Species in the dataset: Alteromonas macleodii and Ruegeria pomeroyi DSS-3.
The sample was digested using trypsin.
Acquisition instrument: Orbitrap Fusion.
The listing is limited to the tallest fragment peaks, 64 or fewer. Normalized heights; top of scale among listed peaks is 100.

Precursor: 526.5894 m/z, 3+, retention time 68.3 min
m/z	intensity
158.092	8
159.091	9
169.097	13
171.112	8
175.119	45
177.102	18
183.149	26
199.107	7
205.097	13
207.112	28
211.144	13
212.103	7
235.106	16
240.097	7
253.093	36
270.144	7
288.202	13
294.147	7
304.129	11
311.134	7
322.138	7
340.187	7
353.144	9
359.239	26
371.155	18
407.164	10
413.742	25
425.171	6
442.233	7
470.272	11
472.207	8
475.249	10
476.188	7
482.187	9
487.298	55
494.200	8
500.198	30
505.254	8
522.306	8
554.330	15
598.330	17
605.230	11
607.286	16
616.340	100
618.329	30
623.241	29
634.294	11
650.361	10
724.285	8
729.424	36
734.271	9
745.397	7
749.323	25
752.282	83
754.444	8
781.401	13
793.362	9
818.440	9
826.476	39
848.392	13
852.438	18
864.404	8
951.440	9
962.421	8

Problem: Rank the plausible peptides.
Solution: DHPGSEEPLEQAIR (high)

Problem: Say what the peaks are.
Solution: 158.09 (y1-NH3) | 175.12 (y1) | 183.15 (internal-PL-CO) | 211.14 (internal-PL) | 253.09 (b2) | 288.20 (y2) | 340.19 (internal-EPL) | 359.24 (y3) | 371.16 (internal-PGSE) | 407.16 (b4) | 413.74 (y7++) | 425.17 (b8++) | 470.27 (y4-NH3) | 476.19 (b5-H2O) | 487.30 (y4) | 494.20 (b5) | 500.20 (internal-PGSEE) | 598.33 (y5-H2O) | 605.23 (b6-H2O) | 616.34 (y5) | 623.24 (b6) | 724.29 (a7) | 729.42 (y6) | 734.27 (b7-H2O) | 752.28 (b7) | 826.48 (y7) | 962.42 (b9)

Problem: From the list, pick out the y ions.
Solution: y1, y2, y3, y4, y5, y6 and y7.

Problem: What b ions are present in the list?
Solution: b2, b4, b5, b6, b7, b8 and b9.

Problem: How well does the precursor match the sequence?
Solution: The theoretical value, m/z 526.5900, yields a relative error of -1.1 ppm.

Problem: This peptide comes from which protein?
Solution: GTP 3',8-cyclase (moaA, A0A850LKD1, Ruegeria pomeroyi), residues 290 to 303.